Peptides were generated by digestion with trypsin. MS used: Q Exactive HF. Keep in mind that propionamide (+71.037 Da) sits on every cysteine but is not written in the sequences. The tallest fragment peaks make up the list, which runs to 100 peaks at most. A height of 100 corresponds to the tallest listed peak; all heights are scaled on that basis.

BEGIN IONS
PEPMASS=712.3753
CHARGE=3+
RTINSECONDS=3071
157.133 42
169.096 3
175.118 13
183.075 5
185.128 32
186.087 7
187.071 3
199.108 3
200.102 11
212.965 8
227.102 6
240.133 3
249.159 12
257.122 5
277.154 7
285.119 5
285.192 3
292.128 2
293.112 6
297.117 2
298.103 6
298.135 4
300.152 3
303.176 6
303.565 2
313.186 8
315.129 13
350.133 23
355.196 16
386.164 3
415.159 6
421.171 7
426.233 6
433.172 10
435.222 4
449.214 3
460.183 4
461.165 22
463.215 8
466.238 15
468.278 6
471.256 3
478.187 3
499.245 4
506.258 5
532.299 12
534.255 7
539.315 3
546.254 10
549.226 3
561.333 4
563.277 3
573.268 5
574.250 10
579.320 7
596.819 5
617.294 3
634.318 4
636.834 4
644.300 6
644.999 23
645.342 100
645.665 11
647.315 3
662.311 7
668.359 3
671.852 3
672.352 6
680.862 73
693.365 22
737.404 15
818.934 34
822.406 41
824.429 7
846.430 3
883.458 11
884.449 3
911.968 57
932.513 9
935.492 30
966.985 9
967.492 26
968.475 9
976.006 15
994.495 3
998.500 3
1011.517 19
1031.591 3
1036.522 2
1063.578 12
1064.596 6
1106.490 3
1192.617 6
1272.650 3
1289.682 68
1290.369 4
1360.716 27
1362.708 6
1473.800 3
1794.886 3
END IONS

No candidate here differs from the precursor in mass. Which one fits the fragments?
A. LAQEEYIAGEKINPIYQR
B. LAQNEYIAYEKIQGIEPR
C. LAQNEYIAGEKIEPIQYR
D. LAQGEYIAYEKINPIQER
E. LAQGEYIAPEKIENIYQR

Result: E, LAQGEYIAPEKIENIYQR. b and y ions with a match: 10 for A, 6 for B, 8 for C, 17 for D and 27 for E.

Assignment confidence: 99%
Matched peaks: a2 157.13, AP internal 169.10, y1 175.12, b2 185.13, QG internal 186.09, GE internal 187.07, PE-CO internal 199.11, AQ internal 200.10, PE internal 227.10, YI-CO internal 249.16, AQG internal 257.12, YI internal 277.15, a3 285.19, YQ internal 292.13, EY internal 293.11, QGE-H2O internal 297.12, y2 303.18, b3 313.19, QGE internal 315.13, GEY internal 350.13, PEK internal 355.20, AQGE internal 386.16, APEK internal 426.23, y3-NH3 449.21, GEYI internal 463.22, y3 466.24, PEKI internal 468.28, a5 471.26, QGEY internal 478.19, b5 499.25, y8^2 532.30, y4 579.32, y9^2 596.82, a6 634.32, y10-NH3^2 636.83, b6-H2O 644.30, y10^2 645.34, b6 662.31, y11-H2O^2 671.85, y11-NH3^2 672.35, y11^2 680.86, y5 693.37, y12^2 737.40, y13^2 818.93, y6 822.41, b8 846.43, y14^2 883.46, y15^2 911.97, y7 935.49, y16-H2O^2 966.99, y16-NH3^2 967.49, y16^2 976.01, y17^2 1011.52, y8 1063.58, y9 1192.62, y10-NH3 1272.65, y10 1289.68, y11 1360.72, y12 1473.80